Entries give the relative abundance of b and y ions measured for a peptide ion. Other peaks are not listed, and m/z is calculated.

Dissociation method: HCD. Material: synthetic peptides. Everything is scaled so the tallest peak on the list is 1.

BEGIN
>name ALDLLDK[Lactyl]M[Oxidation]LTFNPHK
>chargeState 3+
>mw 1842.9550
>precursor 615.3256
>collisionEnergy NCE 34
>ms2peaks
(147.113, 0.85) y(1)
(185.128, 0.89) b(2)
(284.172, 0.18) y(2)
(300.155, 1.00) b(3)
(381.224, 0.91) y(3)
(495.267, 0.25) y(4)
(502.255, 0.13) y(8)++
(602.313, 0.20) y(9)++
(642.336, 0.43) y(5)
(659.827, 0.11) y(10)++
(716.369, 0.14) y(11)++
(743.383, 0.73) y(6)
(856.468, 0.54) y(7)
(1003.503, 0.32) y(8)
(1203.619, 0.13) y(9)
(1318.646, 0.19) y(10)
END

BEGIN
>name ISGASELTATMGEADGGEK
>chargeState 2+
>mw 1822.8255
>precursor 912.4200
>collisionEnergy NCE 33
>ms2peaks
(147.113, 0.92) y(1)
(201.123, 1.00) b(2)
(258.145, 0.41) b(3)
(276.155, 0.22) y(2)
(329.182, 0.31) b(4)
(390.198, 0.27) y(4)
(505.225, 0.35) y(5)
(576.262, 0.31) y(6)
(1248.578, 0.45) b(13)
END

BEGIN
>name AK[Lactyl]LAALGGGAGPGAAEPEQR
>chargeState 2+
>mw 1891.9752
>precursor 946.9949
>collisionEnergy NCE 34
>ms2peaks
(175.119, 0.91) y(1)
(272.160, 1.00) b(2)
(303.178, 0.38) y(2)
(385.245, 0.70) b(3)
(456.282, 0.29) b(4)
(527.319, 0.16) b(5)
(529.273, 0.64) y(4)
(954.464, 0.23) y(9)
(1011.485, 0.45) y(10)
(1082.522, 0.16) y(11)
(1253.587, 0.92) y(14)
(1366.671, 0.31) y(15)
END

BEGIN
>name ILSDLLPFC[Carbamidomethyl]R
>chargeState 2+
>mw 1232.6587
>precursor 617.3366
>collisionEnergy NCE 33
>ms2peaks
(175.119, 0.09) y(1)
(227.175, 0.23) b(2)
(314.207, 0.03) b(3)
(335.150, 0.02) y(2)
(429.234, 0.21) b(4)
(482.218, 0.02) y(3)
(542.318, 0.05) b(5)
(579.271, 0.82) y(4)
(692.355, 0.26) y(5)
(805.439, 0.30) y(6)
(920.466, 0.15) y(7)
(1007.498, 1.00) y(8)
(1120.582, 0.14) y(9)
END

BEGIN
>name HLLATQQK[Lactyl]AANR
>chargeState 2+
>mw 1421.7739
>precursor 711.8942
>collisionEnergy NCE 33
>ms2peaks
(251.150, 0.96) b(2)
(887.469, 0.18) y(7)
(988.517, 0.33) y(8)
(1059.554, 0.55) y(9)
(1172.638, 1.00) y(10)
(1285.722, 0.33) y(11)
END

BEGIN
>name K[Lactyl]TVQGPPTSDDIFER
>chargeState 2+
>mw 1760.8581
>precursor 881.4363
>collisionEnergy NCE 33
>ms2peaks
(175.119, 0.16) y(1)
(302.171, 0.27) b(2)
(304.162, 0.07) y(2)
(401.239, 0.23) b(3)
(451.230, 0.12) y(3)
(529.298, 0.07) b(4)
(540.254, 0.06) y(9)++
(564.314, 0.20) y(4)
(586.320, 0.05) b(5)
(588.780, 0.26) y(10)++
(679.341, 0.17) y(5)
(794.368, 0.05) y(6)
(982.448, 0.07) y(8)
(1079.500, 0.30) y(9)
(1176.553, 0.73) y(10)
(1233.575, 1.00) y(11)
(1361.633, 0.21) y(12)
(1460.702, 0.17) y(13)
(1561.749, 0.05) y(14)
END

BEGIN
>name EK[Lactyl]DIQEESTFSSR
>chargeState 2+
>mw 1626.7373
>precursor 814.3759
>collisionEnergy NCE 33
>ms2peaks
(175.119, 0.26) y(1)
(262.151, 0.17) y(2)
(330.166, 0.38) b(2)
(349.183, 0.44) y(3)
(445.193, 0.56) b(3)
(496.251, 0.27) y(4)
(558.277, 0.05) b(4)
(597.299, 0.23) y(5)
(684.331, 0.64) y(6)
(686.336, 0.15) b(5)
(813.374, 0.63) y(7)
(942.416, 0.90) y(8)
(944.421, 0.48) b(7)
(1070.475, 1.00) y(9)
(1183.559, 0.26) y(10)
(1298.586, 0.37) y(11)
END

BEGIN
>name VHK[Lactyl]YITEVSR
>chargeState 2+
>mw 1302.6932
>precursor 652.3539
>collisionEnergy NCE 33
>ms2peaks
(175.119, 0.12) y(1)
(237.135, 0.51) b(2)
(262.151, 0.03) y(2)
(361.219, 0.06) y(3)
(437.251, 0.32) b(3)
(591.310, 0.17) y(5)
(600.314, 0.05) b(4)
(602.820, 0.48) y(9)++
(704.394, 0.21) y(6)
(867.457, 0.67) y(7)
(1067.573, 1.00) y(8)
END

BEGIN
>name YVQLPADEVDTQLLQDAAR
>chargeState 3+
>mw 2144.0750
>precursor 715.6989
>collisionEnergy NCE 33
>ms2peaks
(175.119, 0.51) y(1)
(246.156, 0.11) y(2)
(263.139, 0.25) b(2)
(317.193, 0.44) y(3)
(391.198, 0.83) b(3)
(432.220, 0.40) y(4)
(508.280, 0.22) y(9)++
(560.279, 0.73) y(5)
(565.794, 0.03) y(10)++
(673.363, 1.00) y(6)
(786.447, 0.60) y(7)
(914.505, 0.18) y(8)
(916.441, 0.10) b(8)
(991.513, 0.08) y(18)++
(1015.553, 0.14) y(9)
(1130.580, 0.25) y(10)
(1229.648, 0.07) y(11)
END

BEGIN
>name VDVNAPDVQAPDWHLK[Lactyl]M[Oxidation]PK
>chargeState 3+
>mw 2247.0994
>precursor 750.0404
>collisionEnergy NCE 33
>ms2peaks
(147.113, 0.45) y(1)
(215.103, 0.84) b(2)
(244.166, 0.49) y(2)
(296.162, 0.05) y(4)++
(314.171, 0.22) b(3)
(391.201, 0.26) y(3)
(421.234, 0.08) y(6)++
(428.214, 0.18) b(4)
(499.251, 0.33) b(5)
(514.273, 0.17) y(7)++
(591.317, 0.27) y(4)
(596.304, 0.04) b(6)
(620.313, 0.21) y(9)++
(655.832, 0.21) y(10)++
(704.401, 0.15) y(5)
(719.861, 0.06) y(11)++
(769.395, 0.22) y(12)++
(826.909, 0.08) y(13)++
(841.460, 0.13) y(6)
(875.435, 0.54) y(14)++
(910.954, 0.11) y(15)++
(967.975, 0.07) y(16)++
(1002.978, 0.10) b(17)++
(1027.539, 0.20) y(7)
(1142.566, 0.12) y(8)
(1239.619, 1.00) y(9)
(1310.656, 0.46) y(10)
(1438.715, 0.12) y(11)
END